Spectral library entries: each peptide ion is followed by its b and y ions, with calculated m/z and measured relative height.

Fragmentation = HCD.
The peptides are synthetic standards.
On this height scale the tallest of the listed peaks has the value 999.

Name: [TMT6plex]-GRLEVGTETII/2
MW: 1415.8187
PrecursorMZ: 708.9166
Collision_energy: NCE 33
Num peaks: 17
132.1019 30 y1
245.1860 110 y2
346.2336 10 y3
392.7476 20 b5(2+)
421.2583 20 b6(2+)
443.2928 10 b2
471.7821 30 b7(2+)
536.3034 370 b8(2+)
565.8244 30 y10(2+)
586.8273 999 b9(2+)
643.3693 629 b10(2+)
685.4194 30 b4
784.4879 10 b5
942.5570 10 b7
1071.5996 50 b8
1172.6472 100 b9
1285.7313 20 b10

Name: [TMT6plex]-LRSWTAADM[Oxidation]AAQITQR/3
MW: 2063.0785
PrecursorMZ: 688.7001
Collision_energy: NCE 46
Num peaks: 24
175.1190 609 y1
250.1813 190 b2(2+)
293.6974 80 b3(2+)
303.1775 150 y2
343.2543 150 b1
386.7370 40 b4(2+)
404.2252 210 y3
437.2608 160 b5(2+)
472.7794 190 b6(2+)
499.3554 40 b2
508.2979 180 b7(2+)
517.3093 220 y4
565.8114 999 b8(2+)
586.3874 30 b3
639.3291 90 b9(2+)
645.3679 150 y5
674.8477 10 b10(2+)
716.4050 210 y6
772.4667 20 b4
787.4421 210 y7
873.5144 40 b5
944.5515 40 b6
1015.5886 20 b7
1130.6156 100 b8

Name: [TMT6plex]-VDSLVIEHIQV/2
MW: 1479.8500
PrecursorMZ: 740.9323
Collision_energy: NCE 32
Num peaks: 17
246.1448 30 y2
329.2386 30 b1
359.2289 30 y3
444.2656 50 b2
496.2878 80 y4
531.2976 30 b3
561.8215 999 b8(2+)
618.3635 340 b9(2+)
625.3304 30 y5
644.3817 90 b4
682.3928 290 b10(2+)
738.4145 20 y6
743.4501 290 b5
856.5341 190 b6
985.5767 549 b7
1122.6356 60 b8
1235.7197 10 b9

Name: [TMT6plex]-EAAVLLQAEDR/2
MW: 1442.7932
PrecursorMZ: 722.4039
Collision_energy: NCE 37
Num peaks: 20
175.1190 999 y1
290.1459 410 y2
359.2128 539 b1
419.1885 50 y3
430.2499 400 b2
490.2256 110 y4
501.2870 659 b3
600.3555 889 b4
618.2842 100 y5
713.4395 949 b5
731.3682 170 y6
826.5236 360 b6
844.4523 230 y7
943.5208 170 y8
954.5822 140 b7
1014.5579 200 y9
1025.6193 60 b8
1085.5950 380 y10
1154.6619 40 b9
1269.6888 150 b10

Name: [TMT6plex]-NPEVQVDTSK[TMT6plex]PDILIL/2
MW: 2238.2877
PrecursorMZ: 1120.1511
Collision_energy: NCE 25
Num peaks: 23
344.2131 210 b1
570.3085 60 b3
669.3769 90 b4
683.4338 80 y6
778.9379 290 b10(2+)
797.4355 60 b5
884.9777 769 b12(2+)
896.5039 70 b6
941.5198 290 b13(2+)
948.5482 70 y15(2+)
998.0618 609 b14(2+)
1011.5308 160 b7
1040.6917 30 y7
1054.6038 999 b15(2+)
1127.7238 20 y8
1199.6106 20 b9
1228.7714 130 y9
1343.7983 60 y10
1442.8668 40 y11
1556.8684 60 b10
1570.9253 40 y12
1669.9938 10 y13
1896.0891 40 y15

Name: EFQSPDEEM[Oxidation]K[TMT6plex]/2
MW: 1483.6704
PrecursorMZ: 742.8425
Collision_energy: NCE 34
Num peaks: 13
277.1183 110 b2
376.2757 380 y1
405.1768 240 b3
492.2089 110 b4
497.2416 999 y6(2+)
523.3112 270 y2
540.7577 320 y7(2+)
604.7869 50 y8(2+)
652.3537 260 y3
781.3963 230 y4
896.4233 190 y5
993.4760 959 y6
1080.5081 410 y7

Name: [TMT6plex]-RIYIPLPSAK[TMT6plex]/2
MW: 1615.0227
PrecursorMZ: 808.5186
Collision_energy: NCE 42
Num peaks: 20
376.2757 440 y1
386.2713 500 b1
436.7814 60 b5(2+)
447.3128 220 y2
493.3234 20 b6(2+)
499.3554 90 b2
534.3448 90 y3
585.3658 10 b8(2+)
631.3976 999 y4
662.4187 230 b3
744.4817 90 y5
775.5027 120 b4
841.5345 390 y6
872.5555 30 b5
954.6185 40 y7
985.6396 60 b6
1117.6819 20 y8
1169.7244 20 b8
1230.7659 20 y9
1240.7615 20 b9

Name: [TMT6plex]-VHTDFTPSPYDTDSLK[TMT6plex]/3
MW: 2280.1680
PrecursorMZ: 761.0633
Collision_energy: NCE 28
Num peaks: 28
329.2386 50 b1
341.6897 210 b4(2+)
376.2757 549 y1
415.2239 220 b5(2+)
465.7478 310 b6(2+)
489.3598 220 y2
514.2742 70 b7(2+)
557.7902 260 b8(2+)
576.3918 480 y3
584.3084 999 y8(2+)
627.8244 70 y9(2+)
676.3508 609 y10(2+)
682.3721 220 b4
687.8482 60 b10(2+)
691.4188 400 y4
726.8746 90 y11(2+)
745.3617 200 b11(2+)
792.4664 410 y5
829.4406 250 b5
853.3990 140 b13(2+)
896.9150 120 b14(2+)
907.4934 430 y6
930.4882 869 b6
1070.5568 190 y7
1114.5730 360 b8
1167.6095 470 y8
1254.6415 90 y9
1351.6943 190 y10

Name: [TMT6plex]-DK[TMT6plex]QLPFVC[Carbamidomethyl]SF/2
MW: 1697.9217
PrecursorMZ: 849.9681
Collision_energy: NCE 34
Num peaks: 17
166.0863 90 y1
253.1183 100 y2
345.1971 200 b1
413.1489 140 y3
512.2173 10 y4
520.8289 360 b5(2+)
594.3631 999 b6(2+)
643.8973 370 b7(2+)
702.4550 70 b2
723.9126 120 b8(2+)
756.3385 50 y6
767.4286 30 b9(2+)
830.5136 230 b3
943.5977 210 b4
1040.6505 20 b5
1187.7189 80 b6
1286.7872 40 b7

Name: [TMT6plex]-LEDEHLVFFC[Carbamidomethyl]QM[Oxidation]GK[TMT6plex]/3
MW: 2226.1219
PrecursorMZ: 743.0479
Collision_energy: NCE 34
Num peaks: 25
343.2543 10 b1
376.2757 30 y1
427.2163 999 b5(2+)
433.2972 220 y2
434.7145 40 y5(2+)
472.2969 10 b2
483.7583 599 b6(2+)
508.2487 10 y6(2+)
533.2925 400 b7(2+)
580.3326 100 y3
587.3238 140 b3
606.8267 150 b8(2+)
680.3610 30 b9(2+)
708.3912 80 y4
716.3664 280 b4
760.3763 20 b10(2+)
824.4056 10 b11(2+)
853.4253 190 b5
868.4218 90 y5
966.5094 80 b6
1015.4902 70 y6
1065.5778 60 b7
1162.5586 70 y7
1212.6462 20 b8
1261.6271 20 y8